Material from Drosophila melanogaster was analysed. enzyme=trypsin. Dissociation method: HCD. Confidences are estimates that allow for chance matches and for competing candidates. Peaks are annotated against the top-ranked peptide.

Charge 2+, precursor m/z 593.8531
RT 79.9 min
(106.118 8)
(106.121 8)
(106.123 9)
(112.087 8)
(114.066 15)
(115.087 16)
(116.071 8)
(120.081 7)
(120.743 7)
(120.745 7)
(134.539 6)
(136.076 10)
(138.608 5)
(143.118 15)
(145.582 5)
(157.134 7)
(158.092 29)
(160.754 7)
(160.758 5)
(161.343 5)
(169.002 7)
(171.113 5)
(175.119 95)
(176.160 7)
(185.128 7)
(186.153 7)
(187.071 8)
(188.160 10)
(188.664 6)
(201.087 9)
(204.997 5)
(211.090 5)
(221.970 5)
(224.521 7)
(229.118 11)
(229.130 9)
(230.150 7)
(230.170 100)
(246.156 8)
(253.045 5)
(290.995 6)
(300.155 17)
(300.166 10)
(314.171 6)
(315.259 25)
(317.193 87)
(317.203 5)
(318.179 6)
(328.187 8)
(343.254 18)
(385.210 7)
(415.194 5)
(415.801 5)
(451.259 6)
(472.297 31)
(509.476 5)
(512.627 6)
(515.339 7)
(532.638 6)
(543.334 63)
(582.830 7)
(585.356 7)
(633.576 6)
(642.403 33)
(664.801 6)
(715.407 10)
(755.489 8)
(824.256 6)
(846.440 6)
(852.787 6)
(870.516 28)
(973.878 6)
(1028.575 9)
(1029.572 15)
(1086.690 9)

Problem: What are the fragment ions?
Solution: tag ion = 230.170 | y1 = 175.119 | y3 = 317.193 | b3 = 543.334 | b4 = 642.403 | b2 = 472.297 | y1-NH3 = 158.092 | b6 = 870.516 | a1 = 315.259 | b1 = 343.254 | int EAV = 300.155 | int AV-CO = 143.118 | int LD = 229.118 | y3-NH3 = 300.166 | y7 = 715.407 | int EA = 201.087 | y2-NH3 = 229.130 | int DA = 187.071 | R-NH3 immonium = 112.087 | b5 = 755.489 | int VLD = 328.187 | y2 = 246.156 | a3 = 515.339 | y4-NH3 = 415.194 | int AV = 171.113

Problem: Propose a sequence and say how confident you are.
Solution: (tmt)-IEAVLDAAR 99%

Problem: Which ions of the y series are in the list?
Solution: y1, y2, y3 and y7.